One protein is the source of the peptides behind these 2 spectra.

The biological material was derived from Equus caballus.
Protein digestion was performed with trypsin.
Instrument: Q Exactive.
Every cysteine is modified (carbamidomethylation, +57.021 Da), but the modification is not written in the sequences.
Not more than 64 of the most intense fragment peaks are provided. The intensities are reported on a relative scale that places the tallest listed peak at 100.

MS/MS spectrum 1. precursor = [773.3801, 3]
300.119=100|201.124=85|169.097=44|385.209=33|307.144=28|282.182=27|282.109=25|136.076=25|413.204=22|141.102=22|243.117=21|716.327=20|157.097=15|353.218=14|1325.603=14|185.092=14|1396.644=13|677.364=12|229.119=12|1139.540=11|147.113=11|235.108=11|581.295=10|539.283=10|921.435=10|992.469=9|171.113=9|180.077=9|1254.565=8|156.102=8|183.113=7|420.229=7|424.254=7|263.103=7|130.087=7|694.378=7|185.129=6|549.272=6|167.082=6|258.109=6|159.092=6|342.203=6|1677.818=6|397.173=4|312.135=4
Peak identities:
mz,ion
130.087,y1-17
147.113,y1
201.124,a2
229.119,b2
258.109,AAD internal
282.109,PSD-18 internal
282.182,LPA internal
300.119,PSD internal
307.144,y2
353.218,PALA internal
385.209,a4
413.204,b4
420.229,y3
424.254,PALAA internal
539.283,PALAAD internal
549.272,y4
581.295,PSDLPA internal
677.364,y5
921.435,y7
992.469,y8
1139.540,y9
1254.565,y10
1325.603,y11
1396.644,y12
1677.818,y15
Best match: DLPSDLPALAADFAEDKEICK, 99%

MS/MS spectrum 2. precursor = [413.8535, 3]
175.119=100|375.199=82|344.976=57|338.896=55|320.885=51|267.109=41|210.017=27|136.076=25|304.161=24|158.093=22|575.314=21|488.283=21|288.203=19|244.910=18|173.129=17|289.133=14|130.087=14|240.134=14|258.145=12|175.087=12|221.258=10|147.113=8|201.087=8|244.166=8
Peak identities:
mz,ion
158.093,y1-17
175.119,y1
201.087,AE internal
289.133,b2
304.161,y2
375.199,y3
488.283,y4
575.314,y5
Best match: KCCTDSLAER, 99%

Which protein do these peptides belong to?
Albumin (ALB, P35747).

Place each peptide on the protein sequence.
DLPSDLPALAADFAEDKEICK (320-340), KCCTDSLAER (498-507).

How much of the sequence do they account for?
That is 31 of 607 residues, so 5%.